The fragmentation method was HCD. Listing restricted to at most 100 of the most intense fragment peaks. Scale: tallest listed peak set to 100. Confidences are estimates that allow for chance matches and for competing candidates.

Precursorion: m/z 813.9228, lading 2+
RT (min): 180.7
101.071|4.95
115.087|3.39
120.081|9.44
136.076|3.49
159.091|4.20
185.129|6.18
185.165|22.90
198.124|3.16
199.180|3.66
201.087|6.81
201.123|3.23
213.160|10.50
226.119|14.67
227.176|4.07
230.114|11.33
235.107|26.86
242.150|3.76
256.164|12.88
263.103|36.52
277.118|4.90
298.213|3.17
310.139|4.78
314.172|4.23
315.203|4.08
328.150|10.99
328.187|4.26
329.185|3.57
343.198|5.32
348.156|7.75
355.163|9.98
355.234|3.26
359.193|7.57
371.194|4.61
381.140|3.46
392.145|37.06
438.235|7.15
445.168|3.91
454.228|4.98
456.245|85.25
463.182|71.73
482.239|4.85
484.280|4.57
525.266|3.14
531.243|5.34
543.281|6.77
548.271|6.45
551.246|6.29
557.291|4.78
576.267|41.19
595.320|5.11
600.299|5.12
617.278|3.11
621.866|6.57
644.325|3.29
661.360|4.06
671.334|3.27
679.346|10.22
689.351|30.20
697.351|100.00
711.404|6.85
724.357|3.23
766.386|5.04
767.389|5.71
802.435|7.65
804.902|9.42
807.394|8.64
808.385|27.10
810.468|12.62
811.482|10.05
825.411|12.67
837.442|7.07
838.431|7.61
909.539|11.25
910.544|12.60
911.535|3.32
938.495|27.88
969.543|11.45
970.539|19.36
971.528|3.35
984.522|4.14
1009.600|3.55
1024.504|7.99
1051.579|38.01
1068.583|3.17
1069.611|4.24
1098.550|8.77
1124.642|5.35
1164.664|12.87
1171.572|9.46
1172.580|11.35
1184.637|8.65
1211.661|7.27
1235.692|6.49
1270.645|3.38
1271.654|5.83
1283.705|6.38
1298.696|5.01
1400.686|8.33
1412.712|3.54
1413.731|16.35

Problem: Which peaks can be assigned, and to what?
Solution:
y3	359.19
y4	456.25
y5	543.28
y6	600.30
y7	697.35
y8	825.41
y9	938.50
y10	1051.58
y11	1164.66
y12	1235.69
b2	263.10
b3	392.15
b4	463.18
b5	576.27
b6	689.35
b7	802.44
y4-H2O	438.24
y5-H2O	525.27
y7-H2O	679.35
y8-H2O	807.39
y8-NH3	808.39
b4-H2O	445.17
b6-H2O	671.33
a2	235.11
a5	548.27
a6	661.36
int AI	185.13
int QP-CO	198.12
int IL-CO	199.18
int EA	201.09
int QP	226.12
int IL	227.18
int LQ	242.15
int FE	277.12
int AIL	298.21
int PPD	310.14
int EAI	314.17
int FEA	348.16
int LLQ	355.23
int PGSPPD	551.25
immonium Q	101.07
immonium F	120.08

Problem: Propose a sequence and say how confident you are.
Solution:
1. DFEAILLQPGSPPDK [99%]

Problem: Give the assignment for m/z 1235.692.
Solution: The signal at m/z 1235.692 corresponds to y12, namely the last 12 residues (AILLQPGSPPDK), charge 1+.

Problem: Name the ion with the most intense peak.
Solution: Ion: y7. m/z: 697.351. Corresponds to the last 7 residues (PGSPPDK), charge 1+.

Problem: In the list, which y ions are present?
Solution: y3, y4, y5, y6, y7, y8, y9, y10, y11 and y12.